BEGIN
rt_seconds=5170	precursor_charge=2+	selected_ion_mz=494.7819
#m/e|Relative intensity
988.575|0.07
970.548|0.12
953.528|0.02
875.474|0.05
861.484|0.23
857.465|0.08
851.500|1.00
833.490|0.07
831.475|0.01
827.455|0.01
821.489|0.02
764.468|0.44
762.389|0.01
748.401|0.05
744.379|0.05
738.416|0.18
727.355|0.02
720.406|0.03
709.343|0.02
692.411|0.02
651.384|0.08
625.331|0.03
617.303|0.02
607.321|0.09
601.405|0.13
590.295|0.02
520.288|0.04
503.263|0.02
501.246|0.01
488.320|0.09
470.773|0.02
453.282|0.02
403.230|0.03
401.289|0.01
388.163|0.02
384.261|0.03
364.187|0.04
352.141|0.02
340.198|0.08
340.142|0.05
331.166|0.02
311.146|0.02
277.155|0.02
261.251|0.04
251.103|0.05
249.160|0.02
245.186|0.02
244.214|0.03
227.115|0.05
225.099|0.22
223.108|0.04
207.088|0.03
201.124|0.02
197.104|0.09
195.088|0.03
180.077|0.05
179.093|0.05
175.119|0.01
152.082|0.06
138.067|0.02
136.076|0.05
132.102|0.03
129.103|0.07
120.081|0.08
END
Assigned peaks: 132.10 y1; 245.19 y2; 401.29 y3; 488.32 y4; 601.41 y5; 764.47 y6; 851.50 y7; 225.10 b2; 388.16 b3; 501.25 b4; 744.38 b6; 857.47 b7; 384.26 y3-NH3; 833.49 y7-H2O; 207.09 b2-H2O; 727.36 b6-NH3; 197.10 a2; 201.12 int. LS; 223.11 int. SY-CO; 249.16 int. YL-CO; 251.10 int. SY; 277.16 int. YL; 364.19 int. SYL; 520.29 int. YLSR; 136.08 Imm-Y
Peptide: HSYLSRLI
Reliability: confident, 99%
Mods: none
Molecular formula: C45H73N13O12
Intensity explained: 59%
Bonds covered: 7 of 7
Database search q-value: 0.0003
Protein: E3 ubiquitin-protein ligase CHIP (STUB1, Q9UNE7)
Protein positions: 162-169
Taxon: Homo sapiens
Residues whose order the peaks leave open: none

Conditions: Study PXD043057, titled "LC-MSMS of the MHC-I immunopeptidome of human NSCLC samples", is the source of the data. Sample organism: Homo sapiens. Recorded for this sample: material: lung tumor tissue; clinical group: non-small cell lung carcinoma; extract: MHC class I immunoprecipitation (W6/32), eluted peptides. These are peptides measured without any protease digest. Data acquired on orbitrap.